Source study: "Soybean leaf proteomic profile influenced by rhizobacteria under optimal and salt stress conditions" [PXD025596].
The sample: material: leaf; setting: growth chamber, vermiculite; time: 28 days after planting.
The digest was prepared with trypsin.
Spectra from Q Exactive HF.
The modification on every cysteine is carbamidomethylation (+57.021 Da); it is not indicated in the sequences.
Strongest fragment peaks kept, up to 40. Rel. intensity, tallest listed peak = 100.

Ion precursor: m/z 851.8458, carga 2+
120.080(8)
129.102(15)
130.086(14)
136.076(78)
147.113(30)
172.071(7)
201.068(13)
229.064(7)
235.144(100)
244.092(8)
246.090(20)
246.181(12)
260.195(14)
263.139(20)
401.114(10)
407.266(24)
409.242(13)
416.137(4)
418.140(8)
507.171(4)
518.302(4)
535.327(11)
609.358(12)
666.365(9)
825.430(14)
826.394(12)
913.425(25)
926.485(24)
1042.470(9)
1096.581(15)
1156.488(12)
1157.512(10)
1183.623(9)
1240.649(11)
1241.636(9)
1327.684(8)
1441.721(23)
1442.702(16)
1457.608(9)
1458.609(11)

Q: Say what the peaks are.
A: 147.113 y(1) +K; 260.195 y(2) +L; 407.266 y(3) +F; 535.327 y(4) +Q; 666.365 y(5) +M; 826.394 y(6) +C; 913.425 y(7) +S; 1042.470 y(8) +E; 1457.608 y(12); 246.090 b(2) +MN; 418.140 b(4) +GD; 129.102 y(1)-H2O; 130.086 y(1)-NH3; 518.302 y(4)-NH3; 229.064 b(2)-NH3; 401.114 b(4)-NH3; 507.171 int. SCMQ; 120.080 immonium F; 1458.609 y(12) isotope

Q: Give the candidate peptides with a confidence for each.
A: MNGDENESCMQFLK
Probability: 99%
Likely also present: YVGGSGSGLTSESLYVK, charge 2, m/z 852.43; its peaks: 246.181 y(2); 263.139 b(2); 409.242 y(3); 609.358 y(5); 825.430 y(7); 926.485 y(8); 1183.623 y(11); 1240.649 y(12); 1441.721 y(15)